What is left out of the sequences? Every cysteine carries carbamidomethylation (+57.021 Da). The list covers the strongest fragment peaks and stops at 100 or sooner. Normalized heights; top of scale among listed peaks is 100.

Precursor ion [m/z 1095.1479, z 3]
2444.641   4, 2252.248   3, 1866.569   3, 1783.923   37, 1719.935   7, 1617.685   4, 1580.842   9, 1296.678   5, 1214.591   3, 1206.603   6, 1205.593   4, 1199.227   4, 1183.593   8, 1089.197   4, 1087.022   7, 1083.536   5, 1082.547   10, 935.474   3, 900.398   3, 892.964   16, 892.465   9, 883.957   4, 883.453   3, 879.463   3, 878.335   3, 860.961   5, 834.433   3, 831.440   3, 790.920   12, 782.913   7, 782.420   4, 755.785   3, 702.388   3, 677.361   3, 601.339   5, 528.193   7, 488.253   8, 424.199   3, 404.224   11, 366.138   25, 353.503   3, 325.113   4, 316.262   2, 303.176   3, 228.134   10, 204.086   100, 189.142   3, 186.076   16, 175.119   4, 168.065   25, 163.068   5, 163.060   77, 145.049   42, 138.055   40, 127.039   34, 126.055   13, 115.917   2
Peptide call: LNLM[Oxidation]LTFTN[Glycan:HexNAc2Hex8]ITQR [very likely]
Monoisotopic mass: 3282.4206 Da
Mass error: +0.4 ppm
Share of listed intensity explained: 54%
Cleavages seen: 7 of 12
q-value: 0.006
Neutral mass: 3282.422 Da
Residues whose order the peaks leave open: L1-N2, L3-M4, F7-I10
Matched peaks:
HexNAc oxonium 204.086
HexNAc fragment oxonium 138.055
Y1 1783.923
HexHexNAc oxonium 366.138
HexNAc-2H2O oxonium 168.065
Y1²⁺+i 892.964
HexNAc-H2O oxonium 186.076
Y0²⁺ 790.920
y3 404.224
b2 228.134
Y0 1580.842
Y1²⁺ 892.465
b4 488.253
Hex2HexNAc oxonium 528.193
b5 601.339
y1 175.119
b7-H2O 831.440
y11²⁺ 677.361
y2 303.176
y7 879.463
b6 702.388

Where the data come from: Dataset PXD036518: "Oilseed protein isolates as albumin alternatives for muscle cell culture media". Recorded for this sample: organism: Glycine max; material: soybean protein isolate; extract: alkaline extraction, acid precipitation, soluble at pH 7.2, ultrafiltration 3 kDa. Protein cleavage by trypsin. Mass spectrometer: Orbitrap Exploris 480. Fragmentation method: HCD.